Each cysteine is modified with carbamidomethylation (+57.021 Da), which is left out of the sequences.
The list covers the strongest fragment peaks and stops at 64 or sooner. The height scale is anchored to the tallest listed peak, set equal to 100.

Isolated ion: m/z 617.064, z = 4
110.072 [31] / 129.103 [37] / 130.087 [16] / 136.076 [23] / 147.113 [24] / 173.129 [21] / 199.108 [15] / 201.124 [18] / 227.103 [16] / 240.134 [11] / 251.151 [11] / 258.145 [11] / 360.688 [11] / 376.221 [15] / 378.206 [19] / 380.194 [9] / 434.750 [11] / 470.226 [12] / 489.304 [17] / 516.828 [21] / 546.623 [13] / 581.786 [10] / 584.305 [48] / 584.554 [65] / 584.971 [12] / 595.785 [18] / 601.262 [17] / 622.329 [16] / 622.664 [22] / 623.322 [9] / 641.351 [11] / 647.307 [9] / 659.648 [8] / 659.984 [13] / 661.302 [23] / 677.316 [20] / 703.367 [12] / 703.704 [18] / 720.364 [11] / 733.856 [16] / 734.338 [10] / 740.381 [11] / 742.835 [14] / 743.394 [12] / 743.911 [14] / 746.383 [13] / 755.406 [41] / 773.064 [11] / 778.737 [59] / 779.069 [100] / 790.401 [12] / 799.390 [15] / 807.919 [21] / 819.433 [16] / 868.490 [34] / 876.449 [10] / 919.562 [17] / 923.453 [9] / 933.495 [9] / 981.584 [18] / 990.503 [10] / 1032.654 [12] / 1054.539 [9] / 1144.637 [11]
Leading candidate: MPEKDLHEGFHYIIHELTQK
Chance of being right: 99%
Other contenders: none close
Monoisotopic mass: 2464.2209 Da
Explained intensity: 73%
Cleavages seen: 16 of 19
Organism: Homo sapiens
Observed mass: 2464.227 Da
Order not shown by the fragments: G9-F10, H15-E16, T18-Q19
Identified fragments: 147.113 [y1], 376.221 [y3], 489.304 [y4], 755.406 [y6], 378.206 [y6(2+)], 868.490 [y7], 434.750 [y7(2+)], 981.584 [y8], 1144.637 [y9], 641.351 [y10(2+)], 743.394 [y12(2+)], 807.919 [y13(2+)], 876.449 [y14(2+)], 622.329 [y15(3+)], 990.503 [y16(2+)], 1054.539 [y17(2+)], 703.367 [y17(3+)], 746.383 [y18(3+)], 778.737 [y19(3+)], 584.305 [y19(4+)], 601.262 [b5], 661.302 [b11(2+)], 742.835 [b12(2+)], 659.648 [b16(3+)], 129.103 [y1-H2O], 130.087 [y1-NH3], 258.145 [y2-NH3], 199.108 [internal PE-CO], 227.103 [internal PE], 251.151 [internal LH], 380.194 [internal LHE], 470.226 [internal PEKD], 720.364 [internal PEKDLH], 110.072 [imm H], 136.076 [imm Y], 584.554 [y19(4+) isotope], 622.664 [y15(3+) isotope], 659.984 [b16(3+) isotope], 703.704 [y17(3+) isotope], 779.069 [y19(3+) isotope]

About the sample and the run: The sample was taken from Homo sapiens. For digestion, trypsin was used. Fragmentation was done with HCD.